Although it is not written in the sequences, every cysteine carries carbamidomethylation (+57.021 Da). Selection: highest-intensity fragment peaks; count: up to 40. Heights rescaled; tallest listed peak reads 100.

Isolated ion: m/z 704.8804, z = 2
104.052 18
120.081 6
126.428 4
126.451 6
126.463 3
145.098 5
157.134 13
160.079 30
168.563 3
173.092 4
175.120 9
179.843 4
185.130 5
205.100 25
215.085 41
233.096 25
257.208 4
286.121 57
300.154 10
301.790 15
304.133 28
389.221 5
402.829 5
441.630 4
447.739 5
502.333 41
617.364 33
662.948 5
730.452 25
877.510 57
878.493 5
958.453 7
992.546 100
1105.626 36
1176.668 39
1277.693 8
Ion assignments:
ion	m/z
imm M	104.05
imm F	120.08
internal TA-CO	145.10
internal AL-CO	157.13
internal TA	173.09
y1	175.12
internal AL	185.13
a2	205.10
b2-H2O	215.09
b2	233.10
b3-H2O	286.12
internal ALD	300.15
b3	304.13
y4	502.33
y5	617.36
y6	730.45
y7	877.51
y8	992.55
y9	1105.63
y10	1176.67
y11	1277.69
Proposed sequence: MTALDFIDTLIR
Est. probability: 0.99
Alternative assignments: none in contention
Calculated monoisotopic mass: 1407.7432 Da
Error: +2.2 ppm
Backbone bonds with an ion: 9 of 11
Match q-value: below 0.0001
Taxon: Sordaria macrospora
Residues the ladder does not order: T9-I11

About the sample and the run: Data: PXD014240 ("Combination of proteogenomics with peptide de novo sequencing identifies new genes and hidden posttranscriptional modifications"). The biological source of the sample is Sordaria macrospora. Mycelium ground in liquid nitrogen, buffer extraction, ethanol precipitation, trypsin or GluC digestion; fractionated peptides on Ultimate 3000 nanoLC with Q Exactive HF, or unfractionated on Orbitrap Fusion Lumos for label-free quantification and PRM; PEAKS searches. Sample details: strain: R19027 (wild type); genotype: wild type; genome: PRJNA391581; material: mycelium; time: 7 days; medium: BMM liquid medium; method: trypsin digestion, pH 8. Proteolytic enzyme: trypsin.